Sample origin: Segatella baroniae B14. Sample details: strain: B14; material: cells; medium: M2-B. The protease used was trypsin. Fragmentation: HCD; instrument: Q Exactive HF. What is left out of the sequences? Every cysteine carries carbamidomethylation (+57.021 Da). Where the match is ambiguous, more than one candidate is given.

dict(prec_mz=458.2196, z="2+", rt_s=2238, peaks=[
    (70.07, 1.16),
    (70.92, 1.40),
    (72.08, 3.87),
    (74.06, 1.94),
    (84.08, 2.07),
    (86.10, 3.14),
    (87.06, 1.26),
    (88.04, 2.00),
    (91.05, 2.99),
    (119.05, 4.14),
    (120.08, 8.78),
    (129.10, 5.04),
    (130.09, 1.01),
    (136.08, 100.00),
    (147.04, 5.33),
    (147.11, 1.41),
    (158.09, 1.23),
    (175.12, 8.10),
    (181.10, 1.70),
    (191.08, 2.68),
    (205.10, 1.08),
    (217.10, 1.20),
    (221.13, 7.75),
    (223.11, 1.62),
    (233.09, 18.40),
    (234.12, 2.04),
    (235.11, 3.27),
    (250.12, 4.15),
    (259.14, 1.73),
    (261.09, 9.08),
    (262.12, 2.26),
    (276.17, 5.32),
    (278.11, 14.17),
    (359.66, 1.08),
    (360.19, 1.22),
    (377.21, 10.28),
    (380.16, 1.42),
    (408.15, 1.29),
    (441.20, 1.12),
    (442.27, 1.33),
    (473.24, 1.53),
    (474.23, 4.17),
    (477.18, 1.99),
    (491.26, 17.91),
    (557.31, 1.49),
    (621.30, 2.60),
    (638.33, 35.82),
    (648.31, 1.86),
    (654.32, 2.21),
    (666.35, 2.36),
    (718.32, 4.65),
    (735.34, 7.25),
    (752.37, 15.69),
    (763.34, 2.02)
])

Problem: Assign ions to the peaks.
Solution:
  136.08 immonium Y
  638.33 y5
  491.26 y4
  752.37 y6
  278.11 b2
  377.21 y3
  261.09 b2-NH3
  120.08 immonium F
  175.12 y1
  735.34 y6-NH3
  276.17 y2
  474.23 y4-NH3
  250.12 a2
  621.30 y5-NH3
  262.12 internal NF
  234.12 internal NF-CO
  74.06 immonium T
  259.14 y2-NH3
  473.24 y4-H2O
  408.15 b3-NH3
  87.06 immonium N
  158.09 y1-NH3
  360.19 y3-NH3

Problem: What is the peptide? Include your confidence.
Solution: YNFNTTR
Assignment confidence: 99%

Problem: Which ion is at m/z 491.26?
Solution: m/z: 491.26 | Ion: y4 | Description: the last 4 residues (NTTR), charge 1+

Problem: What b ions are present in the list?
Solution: b2.

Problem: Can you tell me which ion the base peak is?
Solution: m/z 136.08 is labelled immonium Y, which refers to the immonium ion of tyrosine.

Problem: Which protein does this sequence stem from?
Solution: Outer membrane protein beta-barrel domain-containing protein (PBR_2786, D8DZ73), residues 817 to 823.